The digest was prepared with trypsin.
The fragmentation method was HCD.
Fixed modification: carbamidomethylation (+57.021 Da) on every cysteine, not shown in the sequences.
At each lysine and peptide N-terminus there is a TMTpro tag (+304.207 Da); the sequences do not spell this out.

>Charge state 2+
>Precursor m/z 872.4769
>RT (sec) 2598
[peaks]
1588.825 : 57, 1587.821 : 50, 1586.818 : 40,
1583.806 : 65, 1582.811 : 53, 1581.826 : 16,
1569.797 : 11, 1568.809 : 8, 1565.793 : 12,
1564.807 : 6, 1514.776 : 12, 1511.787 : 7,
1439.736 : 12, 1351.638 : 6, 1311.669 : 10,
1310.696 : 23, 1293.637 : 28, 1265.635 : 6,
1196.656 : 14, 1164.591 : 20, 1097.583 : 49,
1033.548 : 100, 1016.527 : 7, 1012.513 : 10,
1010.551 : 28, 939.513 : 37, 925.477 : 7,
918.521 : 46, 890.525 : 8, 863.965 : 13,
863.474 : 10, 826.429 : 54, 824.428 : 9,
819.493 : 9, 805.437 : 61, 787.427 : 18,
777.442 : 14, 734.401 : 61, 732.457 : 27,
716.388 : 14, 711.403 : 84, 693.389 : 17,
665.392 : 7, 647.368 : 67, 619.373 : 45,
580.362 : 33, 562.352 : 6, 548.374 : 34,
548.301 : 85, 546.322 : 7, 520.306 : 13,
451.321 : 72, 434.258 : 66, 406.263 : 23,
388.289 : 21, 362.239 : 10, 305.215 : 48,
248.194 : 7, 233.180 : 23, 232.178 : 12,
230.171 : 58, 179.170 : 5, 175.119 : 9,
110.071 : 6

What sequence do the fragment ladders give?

The neutral mass is 1742.939 Da for the 2+ precursor at m/z 872.4769.

y series, read from the C-terminus, starting from water plus a proton (19.018):
y1 451.321: +432.303 = K(+304.21)
y2 580.362: +129.041 = E
y3 711.403: +131.041 = M
y4 826.429: +115.026 = D
y5 939.513: +113.084 = L/I
y6 1010.551: +71.038 = A
y7 1097.583: +87.032 = S
y8 1196.656: +99.073 = V
y9 1310.696: +114.040 = N
Last y ion to whole peptide (MH+): 433.25 = E with the terminal +304.21

The b series goes from the N-terminus, and its starting value is a proton (1.007):
b1 434.258: +433.251 = E with the terminal +304.21
b2 548.301: +114.043 = N
b3 647.368: +99.067 = V
b4 734.401: +87.033 = S
b5 805.437: +71.036 = A
b6 918.521: +113.084 = L/I
b7 1033.548: +115.027 = D
b8 1164.591: +131.043 = M
b9 1293.637: +129.046 = E
From the last b ion to the whole peptide (MH+, less water): 432.30 = K(+304.21)

Peptide matched to the spectrum: ENVSALDMEK, computed mass 1742.937 Da. The mass differences alone cannot distinguish L from I.

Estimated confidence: 99%
What each peak is:
m/z 1033.55: b7
m/z 548.30: b2
m/z 711.40: y3
m/z 451.32: y1
m/z 647.37: b3
m/z 434.26: b1
m/z 734.40: b4
m/z 805.44: b5
m/z 826.43: y4
m/z 1097.58: y7
m/z 305.22: tag ion
m/z 918.52: b6
m/z 619.37: a3
m/z 939.51: y5
m/z 580.36: y2
m/z 1010.55: y6
m/z 1293.64: b9
m/z 1310.70: y9
m/z 406.26: a1
m/z 1164.59: b8
m/z 787.43: b5-18
m/z 693.39: y3-18
m/z 716.39: b4-18
m/z 1196.66: y8
m/z 777.44: a5
m/z 863.97: parent-17(2+)
m/z 520.31: a2
m/z 863.47: parent-18(2+)
m/z 890.53: a6
m/z 1016.53: b7-17
m/z 562.35: y2-18
m/z 1265.64: a9